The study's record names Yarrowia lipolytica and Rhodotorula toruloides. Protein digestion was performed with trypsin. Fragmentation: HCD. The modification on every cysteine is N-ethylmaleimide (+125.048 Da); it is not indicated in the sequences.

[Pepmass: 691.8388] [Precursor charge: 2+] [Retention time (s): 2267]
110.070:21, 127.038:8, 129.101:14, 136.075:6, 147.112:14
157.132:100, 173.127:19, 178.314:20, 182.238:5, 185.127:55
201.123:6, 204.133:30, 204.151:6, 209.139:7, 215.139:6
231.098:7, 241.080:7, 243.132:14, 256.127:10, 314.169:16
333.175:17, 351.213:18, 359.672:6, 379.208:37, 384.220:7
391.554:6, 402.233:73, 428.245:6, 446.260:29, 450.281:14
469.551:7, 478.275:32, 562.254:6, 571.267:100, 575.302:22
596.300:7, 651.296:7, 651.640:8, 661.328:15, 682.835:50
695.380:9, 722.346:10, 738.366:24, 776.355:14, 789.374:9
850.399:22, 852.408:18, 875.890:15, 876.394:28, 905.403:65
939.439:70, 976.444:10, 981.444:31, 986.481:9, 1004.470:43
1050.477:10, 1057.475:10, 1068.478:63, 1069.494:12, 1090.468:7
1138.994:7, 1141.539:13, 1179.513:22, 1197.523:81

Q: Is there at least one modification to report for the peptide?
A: No reportable modification.

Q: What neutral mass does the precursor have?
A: The expression (m/z − 1.00728) × 2 evaluates to 1381.663 Da.

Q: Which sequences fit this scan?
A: AGIHVEDQMPGTK
Posterior probability: 0.99
Also possible: nothing close

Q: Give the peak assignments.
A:
110.070 H immonium
129.101 y1-H2O
147.112 y1
256.127 int. PGT
351.213 a4
379.208 b4
384.220 y4-H2O
402.233 y4
450.281 a5
478.275 b5
562.254 y10-H2O 2+
571.267 y10 2+
661.328 y6
682.835 p-H2O 2+
722.346 b7
776.355 y7
850.399 b8
905.403 y8
981.444 b9
1004.470 y9
1141.539 y10

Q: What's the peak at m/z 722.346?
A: m/z 722.346 is identified as b7, representing the first 7 residues (AGIHVED), charge 1+.

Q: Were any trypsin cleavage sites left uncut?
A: None.

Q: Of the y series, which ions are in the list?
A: y1, y4, y6, y7, y8, y9 and y10.

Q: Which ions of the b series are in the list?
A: b4, b5, b7, b8 and b9.